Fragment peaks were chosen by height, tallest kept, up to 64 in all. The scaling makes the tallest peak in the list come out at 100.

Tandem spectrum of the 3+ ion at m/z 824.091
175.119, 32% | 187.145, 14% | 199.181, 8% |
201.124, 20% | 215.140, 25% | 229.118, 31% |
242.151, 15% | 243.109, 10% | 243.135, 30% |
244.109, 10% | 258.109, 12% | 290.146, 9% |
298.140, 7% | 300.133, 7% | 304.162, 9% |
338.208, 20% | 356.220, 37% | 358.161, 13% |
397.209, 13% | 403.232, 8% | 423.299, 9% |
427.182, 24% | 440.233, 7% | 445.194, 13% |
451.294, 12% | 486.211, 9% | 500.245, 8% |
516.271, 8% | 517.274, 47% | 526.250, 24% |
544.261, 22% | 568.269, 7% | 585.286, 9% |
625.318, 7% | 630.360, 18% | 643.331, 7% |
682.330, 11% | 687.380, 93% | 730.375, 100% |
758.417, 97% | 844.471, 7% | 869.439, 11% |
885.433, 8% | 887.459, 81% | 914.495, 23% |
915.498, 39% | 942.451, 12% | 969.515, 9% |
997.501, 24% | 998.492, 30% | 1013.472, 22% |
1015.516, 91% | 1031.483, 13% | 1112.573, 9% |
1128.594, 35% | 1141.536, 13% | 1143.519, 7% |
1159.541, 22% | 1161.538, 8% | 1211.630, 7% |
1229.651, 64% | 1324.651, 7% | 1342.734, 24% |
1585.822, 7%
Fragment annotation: 175.119 y1 +R, 290.146 y2 +D, 403.232 y3 +L, 517.274 y4 +N, 630.360 y5 +I, 687.380 y6 +G, 758.417 y7 +A, 887.459 y8 +E, 1015.516 y9 +Q, 1128.594 y10 +L, 1229.651 y11 +T, 1342.734 y12 +I, 1585.822 y14 +GW, 229.118 b2 +VE, 358.161 b3 +E, 445.194 b4 +S, 544.261 b5 +V, 643.331 b6 +V, 885.433 b8 +NQ, 942.451 b9 +G, 500.245 y4-NH3, 997.501 y9-H2O, 998.492 y9-NH3, 1211.630 y11-H2O, 1112.573 y20-H2O++, 427.182 b4-H2O, 526.250 b5-H2O, 625.318 b6-H2O, 1324.651 b12-H2O, 201.124 a2, 516.271 a5, 187.145 IT-CO internal, 215.140 IT internal, 242.151 LQ internal, 243.109 NQ internal, 244.109 GW internal, 258.109 QE internal, 300.133 NQG internal, 486.211 NQGW internal
Best hit: VEESVVNQGWITLQEAGINLDR (confidence 99%)
Bond coverage: 19 of 21 | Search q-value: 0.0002 | From protein: Bifunctional ligase/repressor BirA (birA, P06709) | Location: 214-235 | Organism: Escherichia coli | Measured neutral mass: 2469.251 Da | Residues whose order the peaks leave open: V1-E2, N7-Q8

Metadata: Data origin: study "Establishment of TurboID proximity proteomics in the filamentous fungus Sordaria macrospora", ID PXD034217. Organism of origin: Sordaria macrospora. The sample: material: mycelium; medium: Sordaria Westergaard's medium with 50 nM biotin and 40 mg/L arginine; time: 4 days growth; treatment: biotin boost 10 µM, 30 min; extract: biotin affinity purification (Strep-Tactin). The peptides come from proteins digested with trypsin. What were the spectra measured on? Q Exactive HF. Fragment m/z values are singly charged equivalents where a charge could be assigned, and as recorded otherwise.